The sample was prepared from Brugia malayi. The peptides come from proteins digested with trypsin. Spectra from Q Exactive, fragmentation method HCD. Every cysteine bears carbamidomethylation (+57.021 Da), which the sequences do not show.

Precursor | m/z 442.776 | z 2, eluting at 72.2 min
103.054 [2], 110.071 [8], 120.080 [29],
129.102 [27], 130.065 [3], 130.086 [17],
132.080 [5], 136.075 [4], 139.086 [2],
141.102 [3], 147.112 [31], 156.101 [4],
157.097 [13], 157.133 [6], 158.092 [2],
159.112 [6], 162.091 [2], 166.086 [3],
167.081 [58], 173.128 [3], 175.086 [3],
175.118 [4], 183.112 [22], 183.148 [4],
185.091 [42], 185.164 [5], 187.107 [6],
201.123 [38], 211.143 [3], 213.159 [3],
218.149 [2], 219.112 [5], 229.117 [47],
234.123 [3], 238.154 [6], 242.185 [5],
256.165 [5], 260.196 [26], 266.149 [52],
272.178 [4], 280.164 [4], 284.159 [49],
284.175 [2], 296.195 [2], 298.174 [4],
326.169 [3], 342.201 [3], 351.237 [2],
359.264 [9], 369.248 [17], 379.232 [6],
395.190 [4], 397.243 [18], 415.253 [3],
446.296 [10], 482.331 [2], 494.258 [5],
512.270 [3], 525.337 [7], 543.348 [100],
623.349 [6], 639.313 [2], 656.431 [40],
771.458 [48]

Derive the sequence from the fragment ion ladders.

The precursor sits at m/z 442.776 with charge 2+, so the neutral mass is 883.537 Da.

With water plus a proton (19.018) as the starting point, the y ladder from the C-terminus reads:
y1 147.112: +128.094 = K
y2 260.196: +113.084 = L/I
y3 359.264: +99.068 = V
y4 446.296: +87.032 = S
y5 543.348: +97.052 = P
y6 656.431: +113.083 = L/I
y7 771.458: +115.027 = D
MH+ exceeds the last y ion by 113.09, corresponding to L/I

b ions, from the N-terminus, starting at a proton (1.007):
b2 229.117: +228.110 = a gap (could be D + L/I, or E + V, or M + P, in either order)
b3 342.201: +113.084 = L/I

Spectrum assigned to IDIPSVLK (calc. 883.538 Da). The mass differences alone cannot distinguish L from I.

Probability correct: 99%
Marked peaks:
- 147.112: y1
- 260.196: y2
- 359.264: y3
- 446.296: y4
- 543.348: y5
- 272.178: y5(2+)
- 656.431: y6
- 771.458: y7
- 229.117: b2
- 342.201: b3
- 129.102: y1-H2O
- 130.086: y1-NH3
- 242.185: y2-H2O
- 525.337: y5-H2O
- 201.123: a2
- 157.097: internal PS-CO
- 159.112: internal SV-CO
- 167.081: internal PS-H2O
- 183.148: internal IP-CO
- 185.091: internal PS
- 185.164: internal VL-CO
- 187.107: internal SV
- 211.143: internal IP
- 213.159: internal VL
- 266.149: internal PSV-H2O
- 280.164: internal IPS-H2O
- 284.159: internal PSV
- 298.174: internal IPS
- 326.169: internal DIP
- 397.243: internal IPSV